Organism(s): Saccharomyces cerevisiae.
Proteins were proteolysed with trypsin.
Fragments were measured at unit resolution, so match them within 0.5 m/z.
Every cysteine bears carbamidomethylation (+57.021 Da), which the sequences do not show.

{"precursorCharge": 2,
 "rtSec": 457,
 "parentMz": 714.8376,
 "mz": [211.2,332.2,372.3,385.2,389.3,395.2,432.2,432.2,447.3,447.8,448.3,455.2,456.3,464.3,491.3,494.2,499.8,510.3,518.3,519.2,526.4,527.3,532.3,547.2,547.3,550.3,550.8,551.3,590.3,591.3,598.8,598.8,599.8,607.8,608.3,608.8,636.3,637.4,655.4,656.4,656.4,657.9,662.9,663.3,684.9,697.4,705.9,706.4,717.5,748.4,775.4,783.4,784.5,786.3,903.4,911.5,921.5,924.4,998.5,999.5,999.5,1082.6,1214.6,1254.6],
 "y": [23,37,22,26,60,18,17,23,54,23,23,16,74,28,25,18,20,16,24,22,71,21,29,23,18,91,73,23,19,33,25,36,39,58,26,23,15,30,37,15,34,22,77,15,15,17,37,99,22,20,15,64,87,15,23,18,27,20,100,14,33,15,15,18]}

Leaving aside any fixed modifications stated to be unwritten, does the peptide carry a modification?
No modifications to list.

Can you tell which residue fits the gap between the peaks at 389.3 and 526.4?
A difference of 137.1 is observed; it matches histidine (H), residue mass 137.1.

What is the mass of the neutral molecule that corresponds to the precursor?
By the relation M = (m/z − 1.00728) × 2, M is 1427.661 Da.

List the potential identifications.
DVDTSQQEHTLR (confidence 99%)

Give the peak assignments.
372.3: y3-NH3 | 389.3: y3 | 456.3: y7++ | 499.8: y8++ | 518.3: b5 | 526.4: y4 | 527.3: y4 iso1 | 550.3: y9++ | 607.8: y10++ | 637.4: y5-H2O | 655.4: y5 | 656.4: y5 iso1 | 705.9: parent-H2O++ | 783.4: y6 | 903.4: b8 | 911.5: y7 | 998.5: y8 | 999.5: y8 iso1 | 1082.6: y9-NH3 | 1214.6: y10 | 1254.6: b11